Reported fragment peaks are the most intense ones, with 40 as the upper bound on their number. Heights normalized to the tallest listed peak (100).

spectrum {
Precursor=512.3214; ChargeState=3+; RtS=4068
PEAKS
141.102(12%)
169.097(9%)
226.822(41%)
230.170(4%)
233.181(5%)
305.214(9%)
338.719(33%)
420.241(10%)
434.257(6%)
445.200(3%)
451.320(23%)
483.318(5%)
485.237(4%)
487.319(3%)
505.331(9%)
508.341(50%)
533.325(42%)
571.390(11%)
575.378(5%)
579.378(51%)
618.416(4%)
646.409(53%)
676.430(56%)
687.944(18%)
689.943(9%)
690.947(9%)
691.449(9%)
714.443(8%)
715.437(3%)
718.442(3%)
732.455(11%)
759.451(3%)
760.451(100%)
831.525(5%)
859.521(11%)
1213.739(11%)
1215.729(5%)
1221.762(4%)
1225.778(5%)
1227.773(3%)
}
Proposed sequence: (+304.21)-S(+27.99)LLNVPAGK(+304.21), 90%
Modifications: a TMTpro tag on the N-terminus, formylation on S1 and a TMTpro tag on K9 | Theoretical neutral mass: 1533.9376 Da | Matched intensity: 73% | Bonds covered: 8 of 8 | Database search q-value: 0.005
Assigned peaks: 760.451 [b4], 676.430 [y4], 646.409 [b3], 579.378 [y3], 508.341 [y2], 533.325 [b2], 338.719 [y4++], 451.320 [y1], 141.102 [int(PA-CO)], 859.521 [b5], 732.455 [a4], 420.241 [b1], 305.214 [cleaved tag], 505.331 [a2], 169.097 [int(PA)], 831.525 [a5], 618.416 [a3]

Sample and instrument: Digestion of the proteins employed trypsin. Note that the instrument was Orbitrap Fusion Lumos.